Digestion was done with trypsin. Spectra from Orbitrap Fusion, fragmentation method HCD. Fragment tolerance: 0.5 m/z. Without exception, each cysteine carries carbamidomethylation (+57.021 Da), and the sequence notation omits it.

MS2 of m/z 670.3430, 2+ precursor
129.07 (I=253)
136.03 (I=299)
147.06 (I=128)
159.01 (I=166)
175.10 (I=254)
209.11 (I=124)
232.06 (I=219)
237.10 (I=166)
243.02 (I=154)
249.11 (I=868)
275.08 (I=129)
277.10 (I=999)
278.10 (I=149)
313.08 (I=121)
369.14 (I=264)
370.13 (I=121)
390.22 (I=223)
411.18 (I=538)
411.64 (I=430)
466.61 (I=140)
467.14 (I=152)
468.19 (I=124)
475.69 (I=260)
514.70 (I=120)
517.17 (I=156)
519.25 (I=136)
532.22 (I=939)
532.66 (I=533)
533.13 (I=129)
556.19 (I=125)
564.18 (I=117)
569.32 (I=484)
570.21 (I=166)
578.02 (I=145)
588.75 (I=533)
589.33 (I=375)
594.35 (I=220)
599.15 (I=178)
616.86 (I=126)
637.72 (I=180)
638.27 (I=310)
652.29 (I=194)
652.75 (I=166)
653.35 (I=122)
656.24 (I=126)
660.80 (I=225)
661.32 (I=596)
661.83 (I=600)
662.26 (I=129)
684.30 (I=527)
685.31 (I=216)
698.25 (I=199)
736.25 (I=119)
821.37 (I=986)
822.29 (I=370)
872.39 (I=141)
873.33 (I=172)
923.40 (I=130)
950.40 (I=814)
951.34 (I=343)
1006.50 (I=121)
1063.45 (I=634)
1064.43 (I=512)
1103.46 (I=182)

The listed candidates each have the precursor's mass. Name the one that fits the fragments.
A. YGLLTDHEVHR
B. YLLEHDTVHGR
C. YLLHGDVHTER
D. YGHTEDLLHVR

Choose B, YLLEHDTVHGR. Count of matched b and y ions: 5 for A, 18 for B, 10 for C and 4 for D.

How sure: confident, 99%
Labelled peaks:
* 175.10 = y(1)
* 232.06 = y(2)
* 369.14 = y(3)
* 468.19 = y(4)
* 569.32 = y(5)
* 684.30 = y(6)
* 821.37 = y(7)
* 411.18 = y(7)^2
* 950.40 = y(8)
* 475.69 = y(8)^2
* 1063.45 = y(9)
* 532.22 = y(9)^2
* 588.75 = y(10)^2
* 277.10 = b(2)
* 390.22 = b(3)
* 519.25 = b(4)
* 656.24 = b(5)
* 872.39 = b(7)
* 638.27 = b(5)-H2O
* 249.11 = a(2)
* 661.32 = prec-H2O^2
* 570.21 = y(5) 13C
* 685.31 = y(6) 13C
* 822.29 = y(7) 13C
* 951.34 = y(8) 13C
* 1064.43 = y(9) 13C